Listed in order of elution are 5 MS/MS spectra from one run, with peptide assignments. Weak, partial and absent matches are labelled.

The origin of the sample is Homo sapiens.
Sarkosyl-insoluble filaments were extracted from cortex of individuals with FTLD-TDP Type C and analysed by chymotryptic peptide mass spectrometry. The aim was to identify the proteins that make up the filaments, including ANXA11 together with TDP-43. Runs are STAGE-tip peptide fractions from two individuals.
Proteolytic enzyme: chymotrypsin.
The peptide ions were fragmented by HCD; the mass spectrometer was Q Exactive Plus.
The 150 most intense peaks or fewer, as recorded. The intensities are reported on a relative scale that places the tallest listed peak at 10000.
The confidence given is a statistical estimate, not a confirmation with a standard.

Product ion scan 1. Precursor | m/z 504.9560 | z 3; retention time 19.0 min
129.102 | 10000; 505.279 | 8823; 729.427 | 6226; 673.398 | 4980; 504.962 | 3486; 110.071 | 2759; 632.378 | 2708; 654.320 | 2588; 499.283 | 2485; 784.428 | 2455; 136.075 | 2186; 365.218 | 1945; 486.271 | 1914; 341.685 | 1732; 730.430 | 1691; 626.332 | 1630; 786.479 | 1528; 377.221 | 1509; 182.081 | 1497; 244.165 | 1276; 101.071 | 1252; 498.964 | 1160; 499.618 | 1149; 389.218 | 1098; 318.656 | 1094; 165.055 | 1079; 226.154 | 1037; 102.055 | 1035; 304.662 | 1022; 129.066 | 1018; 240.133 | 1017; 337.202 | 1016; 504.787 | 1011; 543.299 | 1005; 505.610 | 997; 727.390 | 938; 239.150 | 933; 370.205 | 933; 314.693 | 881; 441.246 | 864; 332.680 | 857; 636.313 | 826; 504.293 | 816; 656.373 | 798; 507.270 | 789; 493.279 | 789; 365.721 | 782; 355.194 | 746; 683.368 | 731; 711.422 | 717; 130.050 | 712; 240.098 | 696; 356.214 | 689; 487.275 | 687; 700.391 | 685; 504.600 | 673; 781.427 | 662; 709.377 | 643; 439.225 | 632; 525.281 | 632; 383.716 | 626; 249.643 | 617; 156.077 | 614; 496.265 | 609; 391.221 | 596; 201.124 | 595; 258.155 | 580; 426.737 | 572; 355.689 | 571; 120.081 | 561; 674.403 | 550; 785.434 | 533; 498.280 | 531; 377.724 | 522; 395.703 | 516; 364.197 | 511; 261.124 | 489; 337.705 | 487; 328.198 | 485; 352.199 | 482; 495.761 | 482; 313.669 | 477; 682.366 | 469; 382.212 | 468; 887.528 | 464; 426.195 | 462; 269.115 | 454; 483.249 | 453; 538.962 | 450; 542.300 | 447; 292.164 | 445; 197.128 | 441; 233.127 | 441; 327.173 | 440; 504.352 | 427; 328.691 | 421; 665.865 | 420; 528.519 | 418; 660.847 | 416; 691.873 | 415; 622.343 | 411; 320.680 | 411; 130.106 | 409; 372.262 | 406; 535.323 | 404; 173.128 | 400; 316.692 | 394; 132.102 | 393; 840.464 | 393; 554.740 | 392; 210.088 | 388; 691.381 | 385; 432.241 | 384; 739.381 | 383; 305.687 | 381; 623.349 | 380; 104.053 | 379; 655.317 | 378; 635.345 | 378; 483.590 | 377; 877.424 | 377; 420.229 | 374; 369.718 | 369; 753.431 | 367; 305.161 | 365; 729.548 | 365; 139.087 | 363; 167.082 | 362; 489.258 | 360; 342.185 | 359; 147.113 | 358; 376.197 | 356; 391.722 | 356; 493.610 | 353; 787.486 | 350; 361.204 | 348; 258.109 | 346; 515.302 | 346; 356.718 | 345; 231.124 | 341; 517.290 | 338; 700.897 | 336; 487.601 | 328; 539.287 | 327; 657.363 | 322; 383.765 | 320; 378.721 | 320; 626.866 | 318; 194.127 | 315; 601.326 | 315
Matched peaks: y1+ = 147.113; y2+ = 244.165; y3+ = 372.262; y4+ = 535.323; y5+ = 632.378; y5++ = 316.692; y6+ = 729.427; y6++ = 365.218; b5+ = 656.373; b5++ = 328.691; b6+ = 784.428; b7++ = 441.246; b10++ = 635.345; y1-H2O+ = 129.102; y2-H2O+ = 226.154; y7-NH3+ = 840.464; b4-H2O+ = 525.281; b6-H2O++ = 383.716; b7-H2O++ = 432.241; a1+ = 102.055; a2+ = 258.155; p-NH3+++ = 499.283; internal PYK = 389.218; internal PPYK = 486.271; imm(Q) = 101.071; imm(Y) = 136.075; y1-H2O+ M+1 = 130.106; y6++ M+1 = 365.721; internal PPYK M+1 = 487.275; p-NH3+++ M+1 = 499.618; y6+ M+1 = 730.430; b6+ M+1 = 785.434
Shortlist:
  ERKEIQPPYKPK - 0.90
Bond coverage: 7 of 11

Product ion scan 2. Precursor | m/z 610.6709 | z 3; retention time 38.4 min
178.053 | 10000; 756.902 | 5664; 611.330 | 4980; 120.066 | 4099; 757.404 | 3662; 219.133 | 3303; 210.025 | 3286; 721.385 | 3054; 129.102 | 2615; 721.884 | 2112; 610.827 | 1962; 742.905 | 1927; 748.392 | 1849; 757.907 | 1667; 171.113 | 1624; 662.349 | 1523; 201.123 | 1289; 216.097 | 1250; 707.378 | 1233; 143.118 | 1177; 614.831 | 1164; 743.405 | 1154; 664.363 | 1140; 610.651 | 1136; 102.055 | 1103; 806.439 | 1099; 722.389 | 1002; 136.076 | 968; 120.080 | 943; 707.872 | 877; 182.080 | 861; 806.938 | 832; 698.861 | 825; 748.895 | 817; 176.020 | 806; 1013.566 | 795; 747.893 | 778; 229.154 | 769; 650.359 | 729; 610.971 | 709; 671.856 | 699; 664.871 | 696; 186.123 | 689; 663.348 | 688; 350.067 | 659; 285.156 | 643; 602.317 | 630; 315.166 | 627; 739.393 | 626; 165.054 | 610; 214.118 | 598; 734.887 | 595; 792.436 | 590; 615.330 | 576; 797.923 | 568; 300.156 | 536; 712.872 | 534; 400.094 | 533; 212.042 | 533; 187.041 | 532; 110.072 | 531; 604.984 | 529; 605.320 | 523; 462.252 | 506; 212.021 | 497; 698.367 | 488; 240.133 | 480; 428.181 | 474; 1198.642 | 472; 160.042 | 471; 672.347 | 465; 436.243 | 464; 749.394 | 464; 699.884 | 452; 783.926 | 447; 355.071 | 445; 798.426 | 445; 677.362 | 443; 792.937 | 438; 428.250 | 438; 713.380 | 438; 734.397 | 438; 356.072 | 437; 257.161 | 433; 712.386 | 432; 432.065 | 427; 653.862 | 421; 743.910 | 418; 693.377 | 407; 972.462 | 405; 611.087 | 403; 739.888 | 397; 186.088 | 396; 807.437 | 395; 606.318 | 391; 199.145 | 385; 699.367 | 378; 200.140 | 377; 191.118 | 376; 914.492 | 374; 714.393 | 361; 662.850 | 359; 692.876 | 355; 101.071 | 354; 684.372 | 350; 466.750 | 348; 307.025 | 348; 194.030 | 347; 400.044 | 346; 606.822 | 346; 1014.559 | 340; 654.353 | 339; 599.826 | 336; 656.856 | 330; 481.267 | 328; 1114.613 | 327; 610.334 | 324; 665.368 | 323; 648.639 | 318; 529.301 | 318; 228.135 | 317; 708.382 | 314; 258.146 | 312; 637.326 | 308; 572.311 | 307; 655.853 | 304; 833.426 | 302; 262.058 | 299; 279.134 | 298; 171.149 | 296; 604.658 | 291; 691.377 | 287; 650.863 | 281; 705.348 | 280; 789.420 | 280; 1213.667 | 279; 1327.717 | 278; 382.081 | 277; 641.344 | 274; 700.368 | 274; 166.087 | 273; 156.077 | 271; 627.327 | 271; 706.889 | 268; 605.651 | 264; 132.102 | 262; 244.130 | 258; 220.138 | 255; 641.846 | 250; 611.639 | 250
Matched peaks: none
Shortlist: unknown

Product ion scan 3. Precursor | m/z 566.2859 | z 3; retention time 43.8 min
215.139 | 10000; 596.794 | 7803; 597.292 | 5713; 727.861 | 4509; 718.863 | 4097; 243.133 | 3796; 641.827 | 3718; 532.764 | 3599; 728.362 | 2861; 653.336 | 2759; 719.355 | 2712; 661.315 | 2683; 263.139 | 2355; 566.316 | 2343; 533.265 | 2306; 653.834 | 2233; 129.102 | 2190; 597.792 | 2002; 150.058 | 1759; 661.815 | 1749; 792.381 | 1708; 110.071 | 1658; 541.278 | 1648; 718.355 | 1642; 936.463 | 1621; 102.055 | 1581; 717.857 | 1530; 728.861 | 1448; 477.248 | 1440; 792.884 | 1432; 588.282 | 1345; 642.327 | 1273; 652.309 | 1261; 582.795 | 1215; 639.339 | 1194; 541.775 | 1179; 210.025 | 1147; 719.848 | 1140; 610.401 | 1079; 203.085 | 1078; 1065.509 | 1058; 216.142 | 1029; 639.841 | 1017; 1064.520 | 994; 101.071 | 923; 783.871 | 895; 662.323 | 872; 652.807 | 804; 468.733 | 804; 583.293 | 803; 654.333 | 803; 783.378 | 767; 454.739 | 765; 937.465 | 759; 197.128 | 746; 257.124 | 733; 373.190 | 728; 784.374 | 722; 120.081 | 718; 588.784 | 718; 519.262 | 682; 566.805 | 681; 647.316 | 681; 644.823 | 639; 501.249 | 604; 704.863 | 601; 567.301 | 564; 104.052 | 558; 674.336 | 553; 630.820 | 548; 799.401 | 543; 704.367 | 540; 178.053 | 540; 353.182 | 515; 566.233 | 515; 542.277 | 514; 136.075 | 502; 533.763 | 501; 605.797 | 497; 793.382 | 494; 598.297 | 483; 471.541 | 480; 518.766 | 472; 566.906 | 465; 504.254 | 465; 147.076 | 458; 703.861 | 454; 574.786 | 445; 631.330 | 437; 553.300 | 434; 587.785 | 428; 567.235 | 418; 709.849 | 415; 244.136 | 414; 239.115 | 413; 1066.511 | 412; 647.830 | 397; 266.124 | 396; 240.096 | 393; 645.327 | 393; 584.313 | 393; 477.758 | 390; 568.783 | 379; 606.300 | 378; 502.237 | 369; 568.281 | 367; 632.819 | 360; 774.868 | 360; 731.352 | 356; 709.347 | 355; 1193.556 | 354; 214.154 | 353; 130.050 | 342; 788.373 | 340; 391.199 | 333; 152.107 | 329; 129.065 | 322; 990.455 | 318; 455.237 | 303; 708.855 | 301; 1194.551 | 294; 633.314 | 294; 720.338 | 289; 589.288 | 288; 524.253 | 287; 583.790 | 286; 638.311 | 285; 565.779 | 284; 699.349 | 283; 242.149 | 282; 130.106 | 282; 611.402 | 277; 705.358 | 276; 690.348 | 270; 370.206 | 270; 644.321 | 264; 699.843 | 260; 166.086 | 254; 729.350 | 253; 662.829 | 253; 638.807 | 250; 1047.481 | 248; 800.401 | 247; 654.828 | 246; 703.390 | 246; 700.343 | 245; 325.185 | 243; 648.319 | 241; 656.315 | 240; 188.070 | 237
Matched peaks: none
Shortlist: unassigned

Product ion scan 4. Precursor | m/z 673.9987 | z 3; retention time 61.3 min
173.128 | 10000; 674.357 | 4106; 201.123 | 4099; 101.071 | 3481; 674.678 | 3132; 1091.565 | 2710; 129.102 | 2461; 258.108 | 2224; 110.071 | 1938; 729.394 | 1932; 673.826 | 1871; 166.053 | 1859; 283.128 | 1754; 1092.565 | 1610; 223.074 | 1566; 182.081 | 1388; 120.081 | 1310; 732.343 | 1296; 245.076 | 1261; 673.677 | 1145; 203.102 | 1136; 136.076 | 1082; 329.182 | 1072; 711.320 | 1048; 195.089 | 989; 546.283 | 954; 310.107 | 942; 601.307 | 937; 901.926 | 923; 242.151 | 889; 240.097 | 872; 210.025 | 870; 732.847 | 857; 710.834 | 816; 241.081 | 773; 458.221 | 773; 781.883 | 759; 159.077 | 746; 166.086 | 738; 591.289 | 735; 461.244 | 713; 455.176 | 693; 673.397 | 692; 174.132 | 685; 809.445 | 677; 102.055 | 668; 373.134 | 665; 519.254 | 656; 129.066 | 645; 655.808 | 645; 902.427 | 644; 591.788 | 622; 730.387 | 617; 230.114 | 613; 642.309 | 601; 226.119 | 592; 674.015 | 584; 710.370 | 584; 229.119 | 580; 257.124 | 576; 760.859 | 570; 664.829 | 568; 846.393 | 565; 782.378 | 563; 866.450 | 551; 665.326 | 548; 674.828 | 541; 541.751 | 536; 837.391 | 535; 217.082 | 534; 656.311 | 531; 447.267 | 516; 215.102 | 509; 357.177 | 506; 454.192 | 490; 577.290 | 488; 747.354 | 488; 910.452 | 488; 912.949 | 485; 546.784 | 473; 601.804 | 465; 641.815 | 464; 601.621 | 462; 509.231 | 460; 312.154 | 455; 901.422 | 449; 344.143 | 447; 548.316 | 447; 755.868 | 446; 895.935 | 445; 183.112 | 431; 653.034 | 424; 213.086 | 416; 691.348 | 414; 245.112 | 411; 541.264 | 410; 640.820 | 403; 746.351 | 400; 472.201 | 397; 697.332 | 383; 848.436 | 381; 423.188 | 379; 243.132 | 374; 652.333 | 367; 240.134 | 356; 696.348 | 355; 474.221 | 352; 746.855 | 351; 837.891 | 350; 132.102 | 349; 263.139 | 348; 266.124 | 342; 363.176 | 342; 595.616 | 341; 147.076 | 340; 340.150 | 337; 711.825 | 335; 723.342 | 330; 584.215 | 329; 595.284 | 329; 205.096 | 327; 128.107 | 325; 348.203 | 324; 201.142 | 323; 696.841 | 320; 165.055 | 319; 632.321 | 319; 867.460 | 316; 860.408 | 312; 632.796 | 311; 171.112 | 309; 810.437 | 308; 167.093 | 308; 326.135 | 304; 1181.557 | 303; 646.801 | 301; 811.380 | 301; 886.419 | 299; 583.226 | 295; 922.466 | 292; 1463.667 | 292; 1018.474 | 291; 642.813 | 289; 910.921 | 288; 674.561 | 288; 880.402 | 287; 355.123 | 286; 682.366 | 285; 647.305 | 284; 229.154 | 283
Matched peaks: y1+ = 182.081; y2+ = 283.128; y4+ = 519.254; y6+ = 729.394; y7+ = 866.450; y9+ = 1091.565; y9++ = 546.283; y12+ = 1463.667; y12++ = 732.343; y13++ = 781.883; y14++ = 846.393; b2+ = 201.123; b3+ = 329.182; b4+ = 458.221; y7-H2O+ = 848.436; y10-H2O++ = 601.307; y12-H2O++ = 723.342; y14-H2O++ = 837.391; y15-H2O++ = 901.422; y15-NH3++ = 901.926; b2-H2O+ = 183.112; b3-NH3+ = 312.154; b14-NH3++ = 811.380; a2+ = 173.128; internal VD = 215.102; internal DE-CO = 217.082; internal QP = 226.119; internal EV = 229.119; internal QE-CO = 230.114; internal QE-H2O = 240.097; internal LQ = 242.151; internal DE = 245.076; internal QE = 258.108; internal QH = 266.124; internal EVD-H2O = 326.135; internal EVD = 344.143; internal HPL = 348.203; internal DEQ-H2O = 355.123; internal QEV = 357.177; internal PQH = 363.176; internal DEQ = 373.134; internal PLHV = 447.267; internal QEVD = 472.201; internal PLHVT = 548.316; internal PQHPLH = 710.370; imm(Q) = 101.071; imm(E) = 102.055; imm(H) = 110.071; imm(Y) = 136.076; a2+ M+1 = 174.132; y9++ M+1 = 546.784; y10-H2O++ M+1 = 601.804; y12++ M+1 = 732.847; y13++ M+1 = 782.378; y14-H2O++ M+1 = 837.891; y7+ M+1 = 867.460; y15-NH3++ M+1 = 902.427; y9+ M+1 = 1092.565
Shortlist:
  SLQEVDEQPQHPLHVTY - 0.99
Bond coverage: 10 of 16
Source protein: Phosphatidylethanolamine-binding protein 1 (PEBP1, P30086)
Species: Homo sapiens

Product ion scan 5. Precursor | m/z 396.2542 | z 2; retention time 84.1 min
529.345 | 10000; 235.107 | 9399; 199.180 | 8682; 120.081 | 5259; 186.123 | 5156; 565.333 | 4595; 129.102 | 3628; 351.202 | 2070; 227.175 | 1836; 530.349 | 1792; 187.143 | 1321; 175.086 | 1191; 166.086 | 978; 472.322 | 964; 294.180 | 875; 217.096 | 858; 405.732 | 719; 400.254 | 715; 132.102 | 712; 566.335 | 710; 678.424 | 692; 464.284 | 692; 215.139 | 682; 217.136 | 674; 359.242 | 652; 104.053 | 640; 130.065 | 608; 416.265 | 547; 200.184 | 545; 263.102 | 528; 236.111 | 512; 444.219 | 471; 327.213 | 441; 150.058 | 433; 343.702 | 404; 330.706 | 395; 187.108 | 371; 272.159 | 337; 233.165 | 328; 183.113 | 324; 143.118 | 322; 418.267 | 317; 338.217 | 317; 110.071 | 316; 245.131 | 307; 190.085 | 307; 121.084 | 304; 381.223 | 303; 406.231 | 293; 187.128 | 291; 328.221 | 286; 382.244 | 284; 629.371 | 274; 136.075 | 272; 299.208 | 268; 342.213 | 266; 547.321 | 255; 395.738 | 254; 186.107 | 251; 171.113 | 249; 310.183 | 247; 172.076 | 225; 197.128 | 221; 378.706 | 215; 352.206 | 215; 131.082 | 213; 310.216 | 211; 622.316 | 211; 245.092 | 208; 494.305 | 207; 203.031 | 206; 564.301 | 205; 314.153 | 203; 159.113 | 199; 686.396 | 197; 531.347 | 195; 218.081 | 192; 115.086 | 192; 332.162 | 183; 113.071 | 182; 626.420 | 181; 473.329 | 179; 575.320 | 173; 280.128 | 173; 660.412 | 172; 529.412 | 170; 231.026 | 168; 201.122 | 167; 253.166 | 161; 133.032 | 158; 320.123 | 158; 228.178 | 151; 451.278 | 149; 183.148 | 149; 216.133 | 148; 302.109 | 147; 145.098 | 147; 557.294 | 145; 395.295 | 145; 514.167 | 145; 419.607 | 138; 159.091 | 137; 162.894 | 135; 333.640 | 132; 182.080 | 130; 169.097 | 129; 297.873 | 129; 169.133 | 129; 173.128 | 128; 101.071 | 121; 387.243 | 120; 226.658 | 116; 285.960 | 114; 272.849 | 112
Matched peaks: y1+ = 166.086; y2+ = 294.180; y3+ = 351.202; y4+ = 464.284; y5+ = 565.333; y6+ = 678.424; b2+ = 227.175; b6+ = 626.420; y5-H2O+ = 547.321; y6-H2O+ = 660.412; y6-H2O++ = 330.706; b3-H2O+ = 310.216; a2+ = 199.180; p-H2O++ = 387.243; internal TLG = 272.159; internal LGK = 299.208; internal LTL = 328.221; internal TLGK = 400.254; imm(F) = 120.081; imm(F) M+1 = 121.084; a2+ M+1 = 200.184; b2+ M+1 = 228.178; y3+ M+1 = 352.206; y5+ M+1 = 566.335
Shortlist:
  LLTLGKF - 0.70
  LITLGKF - 0.25